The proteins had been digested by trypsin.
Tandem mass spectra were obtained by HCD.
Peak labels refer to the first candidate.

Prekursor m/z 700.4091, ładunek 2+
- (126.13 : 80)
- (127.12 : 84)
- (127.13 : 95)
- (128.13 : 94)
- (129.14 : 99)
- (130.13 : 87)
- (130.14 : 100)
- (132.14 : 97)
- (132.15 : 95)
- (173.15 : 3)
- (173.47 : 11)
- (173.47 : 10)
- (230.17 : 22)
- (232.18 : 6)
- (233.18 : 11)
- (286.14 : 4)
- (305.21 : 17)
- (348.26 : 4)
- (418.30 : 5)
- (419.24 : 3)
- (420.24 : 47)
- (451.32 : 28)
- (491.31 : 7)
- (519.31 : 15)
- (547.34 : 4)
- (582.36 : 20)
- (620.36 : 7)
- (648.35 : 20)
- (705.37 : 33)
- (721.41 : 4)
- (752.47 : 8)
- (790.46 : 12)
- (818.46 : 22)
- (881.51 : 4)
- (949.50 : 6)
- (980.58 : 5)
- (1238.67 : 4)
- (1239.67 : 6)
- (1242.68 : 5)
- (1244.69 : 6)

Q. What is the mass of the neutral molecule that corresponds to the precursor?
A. 1398.804 Da [(m/z − 1.00728) × 2].

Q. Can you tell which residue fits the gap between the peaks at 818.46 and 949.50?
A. The interval measures 131.04 and matches methionine (M), residue mass 131.04.

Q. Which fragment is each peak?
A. [(451.32, "y1"), (582.36, "y2"), (752.47, "y4"), (881.51, "y5"), (980.58, "y6"), (420.24, "b1"), (519.31, "b2"), (648.35, "b3"), (705.37, "b4"), (818.46, "b5"), (949.50, "b6"), (491.31, "a2"), (620.36, "a3"), (790.46, "a5"), (305.21, "cleaved tag")]

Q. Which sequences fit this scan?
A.
  (+304.21)-DVEGIMK(+304.21)	99%

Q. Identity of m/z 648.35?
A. m/z 648.35, ion b3, the first 3 residues (DVE), charge 1+.

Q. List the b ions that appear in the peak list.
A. b1, b2, b3, b4, b5 and b6.

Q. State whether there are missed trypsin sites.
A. No missed sites.

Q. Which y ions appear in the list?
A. y1, y2, y4, y5 and y6.